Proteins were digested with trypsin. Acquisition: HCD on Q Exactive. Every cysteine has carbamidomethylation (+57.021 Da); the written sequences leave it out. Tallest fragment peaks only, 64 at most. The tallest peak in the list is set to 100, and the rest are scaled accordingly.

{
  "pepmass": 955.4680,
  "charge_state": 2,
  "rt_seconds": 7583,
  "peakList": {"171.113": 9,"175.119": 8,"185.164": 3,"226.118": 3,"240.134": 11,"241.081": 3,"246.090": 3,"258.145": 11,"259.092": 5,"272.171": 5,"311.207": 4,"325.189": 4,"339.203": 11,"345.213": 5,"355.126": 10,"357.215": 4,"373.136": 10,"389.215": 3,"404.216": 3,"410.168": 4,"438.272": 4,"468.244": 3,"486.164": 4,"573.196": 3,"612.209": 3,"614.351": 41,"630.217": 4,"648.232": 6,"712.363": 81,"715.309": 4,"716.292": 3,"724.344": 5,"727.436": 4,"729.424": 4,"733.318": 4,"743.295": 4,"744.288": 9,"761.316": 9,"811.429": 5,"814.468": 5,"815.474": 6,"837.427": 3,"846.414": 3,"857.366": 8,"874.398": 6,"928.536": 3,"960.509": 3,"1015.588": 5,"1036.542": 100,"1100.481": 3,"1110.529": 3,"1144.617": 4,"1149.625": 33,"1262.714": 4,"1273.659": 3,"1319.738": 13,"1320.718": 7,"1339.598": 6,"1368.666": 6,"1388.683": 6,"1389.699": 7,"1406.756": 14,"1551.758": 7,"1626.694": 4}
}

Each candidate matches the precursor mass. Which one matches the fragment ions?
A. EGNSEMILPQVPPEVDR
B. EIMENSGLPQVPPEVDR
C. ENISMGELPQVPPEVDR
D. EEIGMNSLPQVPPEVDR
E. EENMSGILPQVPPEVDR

Choose E, EENMSGILPQVPPEVDR. The counts of b and y ions that match are 10 for A, 8 for B, 8 for C, 9 for D and 14 for E.

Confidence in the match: almost certain
Annotation: y9 (1036.542) | y6 (712.363) | y10 (1149.625) | y13 (1406.756) | y12 (1319.738) | LPQ internal (339.203) | b3-H2O (355.126) | b3 (373.136) | b7 (761.316) | b7-NH3 (744.288) | b8-NH3 (857.366) | y1 (175.119) | b8 (874.398) | b6 (648.232) | y7 (811.429) | b2 (259.092) | LPQV internal (438.272) | b4-H2O (486.164) | b6-H2O (630.217) | b7-H2O (743.295) | y11 (1262.714) | a7 (733.318) | PQV internal (325.189) | y3 (389.215) | PQ internal (226.118) | b2-H2O (241.081) | b5-H2O (573.196) | NM internal (246.090)
Looks chimeric with: AVSVYDEESLSIPLQEK (2+, m/z 953.99): b2 (171.113) | b3 (258.145) | b4 (357.215) | y3 (404.216) | y5 (614.351) | y6 (727.436) | y7 (814.468)